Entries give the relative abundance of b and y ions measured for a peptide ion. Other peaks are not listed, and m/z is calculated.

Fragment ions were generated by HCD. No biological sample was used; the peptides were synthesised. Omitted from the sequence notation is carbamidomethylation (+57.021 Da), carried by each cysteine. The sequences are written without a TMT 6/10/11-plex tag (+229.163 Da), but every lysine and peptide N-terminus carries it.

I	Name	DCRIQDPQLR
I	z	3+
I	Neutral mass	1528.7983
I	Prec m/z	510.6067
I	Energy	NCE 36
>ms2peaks
- 175.119 : 18.0 y1
- 257.161 : 3.0 y4²⁺
- 288.203 : 3.0 y2
- 331.168 : 8.0 b3²⁺
- 345.197 : 30.0 b1
- 387.710 : 2.0 b4²⁺
- 416.262 : 1.0 y3
- 451.739 : 7.0 b5²⁺
- 505.228 : 3.0 b2
- 509.253 : 100.0 b6²⁺
- 513.314 : 98.0 y4
- 557.779 : 3.0 b7²⁺
- 593.311 : 26.0 y9²⁺
- 621.809 : 16.0 b8²⁺
- 628.341 : 4.0 y5
- 678.351 : 3.0 b9²⁺
- 756.400 : 6.0 y6
- 869.484 : 3.0 y7
- 1017.498 : 1.0 b6

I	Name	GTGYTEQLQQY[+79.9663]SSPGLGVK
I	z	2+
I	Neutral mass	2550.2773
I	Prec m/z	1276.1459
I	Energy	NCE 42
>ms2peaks
- 287.192 : 23.0 b1
- 376.276 : 100.0 y1
- 388.239 : 21.0 b2
- 445.261 : 38.0 b3
- 475.344 : 21.0 y2
- 532.366 : 66.0 y3
- 608.324 : 45.0 b4
- 645.450 : 15.0 y4
- 702.471 : 13.0 y5
- 709.372 : 31.0 b5
- 799.524 : 84.0 y6
- 838.414 : 57.0 b6
- 886.556 : 17.0 y7
- 966.473 : 65.0 b7
- 973.588 : 11.0 y8
- 1079.557 : 27.0 b8
- 1207.616 : 19.0 b9
- 1216.618 : 3.0 y9
- 1335.674 : 11.0 b10

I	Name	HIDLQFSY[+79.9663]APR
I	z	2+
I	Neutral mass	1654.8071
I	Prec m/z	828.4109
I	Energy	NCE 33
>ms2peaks
- 175.119 : 17.0 y1
- 272.172 : 26.0 y2
- 343.209 : 6.0 y3
- 367.229 : 78.0 b1
- 418.745 : 10.0 b5²⁺
- 480.313 : 30.0 b2
- 492.279 : 4.0 b6²⁺
- 586.238 : 6.0 y4
- 595.340 : 100.0 b3
- 673.271 : 11.0 y5
- 708.424 : 13.0 b4
- 820.339 : 22.0 y6
- 836.483 : 25.0 b5
- 983.551 : 7.0 b6
- 1061.482 : 69.0 y8
- 1070.583 : 6.0 b7
- 1176.509 : 37.0 y9
- 1289.593 : 34.0 y10
- 1313.613 : 5.0 b8
- 1384.650 : 9.0 b9

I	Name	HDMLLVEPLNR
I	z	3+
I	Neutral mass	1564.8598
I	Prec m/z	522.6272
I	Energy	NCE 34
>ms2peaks
- 175.119 : 8.0 y1
- 241.632 : 14.0 b2²⁺
- 250.153 : 18.0 y4²⁺
- 289.162 : 7.0 y2
- 307.152 : 32.0 b3²⁺
- 363.694 : 36.0 b4²⁺
- 367.229 : 4.0 b1
- 402.246 : 6.0 y3
- 420.236 : 17.0 b5²⁺
- 469.770 : 1.0 b6²⁺
- 482.256 : 41.0 b2
- 499.299 : 100.0 y4
- 613.297 : 63.0 b3
- 628.341 : 46.0 y5
- 726.381 : 73.0 b4
- 727.410 : 72.0 y6
- 839.465 : 32.0 b5
- 840.494 : 34.0 y7
- 938.533 : 4.0 b6
- 953.578 : 3.0 y8
- 1067.576 : 1.0 b7

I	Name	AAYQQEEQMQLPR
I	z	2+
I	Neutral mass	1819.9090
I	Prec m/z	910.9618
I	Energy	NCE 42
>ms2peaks
- 175.119 : 30.0 y1
- 272.172 : 51.0 y2
- 301.207 : 100.0 b1
- 372.244 : 90.0 b2
- 385.256 : 10.0 y3
- 513.314 : 9.0 y4
- 535.308 : 56.0 b3
- 644.355 : 10.0 y5
- 663.366 : 42.0 b4
- 772.413 : 14.0 y6
- 791.425 : 23.0 b5
- 901.456 : 7.0 y7
- 920.468 : 16.0 b6
- 1030.499 : 4.0 y8
- 1049.510 : 18.0 b7
- 1177.569 : 10.0 b8

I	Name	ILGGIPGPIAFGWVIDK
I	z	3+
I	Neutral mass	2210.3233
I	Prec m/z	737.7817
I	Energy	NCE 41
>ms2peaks
- 343.254 : 14.0 b1
- 376.276 : 58.0 y1
- 456.338 : 9.0 b2
- 491.303 : 35.0 y2
- 513.360 : 7.0 b3
- 570.381 : 68.0 b4
- 604.387 : 47.0 y3
- 683.465 : 100.0 b5
- 703.455 : 23.0 y4
- 837.540 : 39.0 b7
- 889.534 : 8.0 y5
- 946.556 : 11.0 y6
- 1047.676 : 4.0 b9
- 1093.624 : 4.0 y7
- 1118.714 : 3.0 b10
- 1164.661 : 3.0 y8
- 1322.803 : 3.0 b12

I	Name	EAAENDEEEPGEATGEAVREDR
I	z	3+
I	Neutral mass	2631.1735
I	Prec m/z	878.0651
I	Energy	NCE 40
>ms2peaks
- 175.119 : 98.0 y1
- 288.148 : 2.0 y4²⁺
- 290.146 : 40.0 y2
- 337.683 : 3.0 y5²⁺
- 359.213 : 61.0 b1
- 373.201 : 16.0 y6²⁺
- 419.188 : 12.0 y3
- 430.250 : 57.0 b2
- 437.723 : 1.0 y7²⁺
- 466.233 : 5.0 y8²⁺
- 501.287 : 78.0 b3
- 516.757 : 7.0 y9²⁺
- 552.276 : 23.0 y10²⁺
- 575.290 : 2.0 y4
- 616.797 : 3.0 y11²⁺
- 630.330 : 66.0 b4
- 645.308 : 5.0 y12²⁺
- 693.834 : 62.0 y13²⁺
- 744.373 : 31.0 b5
- 758.355 : 12.0 y14²⁺
- 822.877 : 5.0 y15²⁺
- 859.399 : 100.0 b6
- 887.398 : 13.0 y16²⁺
- 931.459 : 3.0 y8
- 944.911 : 2.0 y17²⁺
- 988.442 : 42.0 b7
- 1001.933 : 3.0 y18²⁺
- 1032.507 : 2.0 y9
- 1101.973 : 1.0 y20²⁺
- 1103.544 : 3.0 y10
- 1107.503 : 1.0 b19²⁺
- 1117.485 : 33.0 b8
- 1137.491 : 5.0 y21²⁺
- 1172.025 : 1.0 b20²⁺
- 1229.538 : 16.0 b21²⁺
- 1246.527 : 20.0 b9
- 1289.608 : 2.0 y12
- 1386.661 : 3.0 y13

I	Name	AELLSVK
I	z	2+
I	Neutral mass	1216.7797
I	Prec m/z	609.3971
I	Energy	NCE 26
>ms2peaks
- 301.207 : 51.0 b1
- 376.276 : 79.0 y1
- 430.250 : 80.0 b2
- 475.344 : 27.0 y2
- 543.334 : 70.0 b3
- 562.376 : 100.0 y3
- 656.418 : 78.0 b4
- 675.460 : 71.0 y4
- 743.450 : 43.0 b5
- 788.544 : 65.0 y5
- 842.518 : 36.0 b6
- 917.587 : 57.0 y6

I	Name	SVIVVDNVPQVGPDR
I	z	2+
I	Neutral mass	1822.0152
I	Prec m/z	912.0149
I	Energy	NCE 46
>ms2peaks
- 175.119 : 51.0 y1
- 290.146 : 2.0 y2
- 317.202 : 100.0 b1
- 387.199 : 6.0 y3
- 416.271 : 77.0 b2
- 444.220 : 13.0 y4
- 529.355 : 48.0 b3
- 543.289 : 5.0 y5
- 628.423 : 22.0 b4
- 727.492 : 4.0 b5
- 768.400 : 9.0 y7
- 842.518 : 11.0 b6
- 867.468 : 2.0 y8
- 956.561 : 4.0 b7
- 981.511 : 10.0 y9
- 1096.538 : 1.0 y10

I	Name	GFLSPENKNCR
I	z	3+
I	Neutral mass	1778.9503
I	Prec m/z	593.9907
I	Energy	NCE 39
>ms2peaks
- 175.119 : 58.0 y1
- 287.192 : 42.0 b1
- 335.150 : 16.0 y2
- 403.729 : 9.0 y4²⁺
- 434.260 : 99.0 b2
- 449.193 : 15.0 y3
- 460.750 : 65.0 y5²⁺
- 525.272 : 2.0 y6²⁺
- 547.344 : 83.0 b3
- 573.798 : 50.0 y7²⁺
- 617.314 : 31.0 y8²⁺
- 634.376 : 100.0 b4
- 666.390 : 18.0 b8²⁺
- 673.856 : 17.0 y9²⁺
- 723.411 : 12.0 b9²⁺
- 747.390 : 14.0 y10²⁺
- 803.427 : 27.0 b10²⁺
- 806.450 : 2.0 y4
- 860.472 : 19.0 b6
- 920.493 : 7.0 y5
- 974.514 : 4.0 b7
- 1049.536 : 3.0 y6
- 1146.589 : 22.0 y7
- 1233.621 : 12.0 y8
- 1346.705 : 2.0 y9